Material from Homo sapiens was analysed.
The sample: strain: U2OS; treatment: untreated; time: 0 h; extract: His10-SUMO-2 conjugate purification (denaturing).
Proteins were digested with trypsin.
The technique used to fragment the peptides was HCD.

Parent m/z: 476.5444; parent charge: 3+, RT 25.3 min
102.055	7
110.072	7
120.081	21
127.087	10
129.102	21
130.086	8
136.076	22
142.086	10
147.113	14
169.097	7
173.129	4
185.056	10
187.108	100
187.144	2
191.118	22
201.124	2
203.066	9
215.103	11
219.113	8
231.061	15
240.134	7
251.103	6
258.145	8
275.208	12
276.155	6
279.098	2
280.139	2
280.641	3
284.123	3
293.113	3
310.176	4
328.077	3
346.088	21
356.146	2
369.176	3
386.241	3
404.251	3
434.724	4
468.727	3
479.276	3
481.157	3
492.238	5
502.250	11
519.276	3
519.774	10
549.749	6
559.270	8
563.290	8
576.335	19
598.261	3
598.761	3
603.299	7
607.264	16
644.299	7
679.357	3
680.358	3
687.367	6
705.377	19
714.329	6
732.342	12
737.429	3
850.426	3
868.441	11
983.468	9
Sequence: DVDDDYETAEKK (prob. 99%)
Chemical formula: C59H90N14O27; Calculated mass: 1426.6100 Da; Matched intensity: 64%; Source protein: AT-rich interactive domain-containing protein 4A (ARID4A, P29374); Position in protein: 502-513; Taxon: Homo sapiens
What each peak is:
102.055 immonium E
129.102 y1-H2O+
130.086 y1-NH3+
136.076 immonium Y
147.113 y1+
187.108 a2+
203.066 DD-CO internal
215.103 b2+
231.061 DD internal
240.134 EK-H2O internal
251.103 DY-CO internal
258.145 EK internal
275.208 y2+
279.098 DY internal
293.113 YE internal
346.088 DDD internal
386.241 y3-H2O+
404.251 y3+
434.724 y7++
492.238 y8++
549.749 y9++
576.335 y5+
598.261 y10-H2O++
598.761 y10-H2O++ isotope
607.264 y10++
687.367 y6-H2O+
705.377 y6+
850.426 y7-H2O+
868.441 y7+
983.468 y8+